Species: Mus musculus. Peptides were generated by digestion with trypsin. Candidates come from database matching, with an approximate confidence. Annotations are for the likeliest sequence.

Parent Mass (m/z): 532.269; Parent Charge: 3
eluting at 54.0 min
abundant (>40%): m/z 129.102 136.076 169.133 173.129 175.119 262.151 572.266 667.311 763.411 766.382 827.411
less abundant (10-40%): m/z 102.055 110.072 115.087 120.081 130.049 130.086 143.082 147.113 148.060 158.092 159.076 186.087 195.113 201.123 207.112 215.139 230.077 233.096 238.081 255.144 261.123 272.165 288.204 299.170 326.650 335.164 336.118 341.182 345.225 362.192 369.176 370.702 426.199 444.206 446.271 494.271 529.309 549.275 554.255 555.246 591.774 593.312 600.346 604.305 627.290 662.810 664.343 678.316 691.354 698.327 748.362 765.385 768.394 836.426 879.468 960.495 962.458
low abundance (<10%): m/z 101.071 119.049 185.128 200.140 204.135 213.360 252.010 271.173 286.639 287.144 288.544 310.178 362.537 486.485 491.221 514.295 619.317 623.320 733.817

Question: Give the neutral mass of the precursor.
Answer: That works out to 1593.785 Da: (m/z − 1.00728) × 3.

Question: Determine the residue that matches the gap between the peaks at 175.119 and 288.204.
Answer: The distance between the peaks is 113.085, which fits the residue mass of leucine or isoleucine (L/I), 113.084.

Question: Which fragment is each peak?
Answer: 175.119 (y1 +R), 288.204 (y2 +L), 345.225 (y3 +G), 446.271 (y4 +T), 593.312 (y5 +M(+15.99)), 664.343 (y6 +A), 827.411 (y7 +Y), 444.206 (b4), 572.266 (b5 +Q), 286.639 (b5++), 335.164 (b6++ +P), 768.394 (b7 +V), 158.092 (y1-NH3), 271.173 (y2-NH3), 529.309 (y5-CH4SO), 600.346 (y6-CH4SO), 763.411 (y7-CH4SO), 426.199 (b4-H2O), 554.255 (b5-H2O), 555.246 (b5-NH3), 326.650 (b6-NH3++), 159.076 (a2), 101.071 (imm(Q)), 102.055 (imm(E)), 136.076 (imm(Y))

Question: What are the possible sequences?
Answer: {"GEKEQPVYAM(+15.99)TGLR": "high"}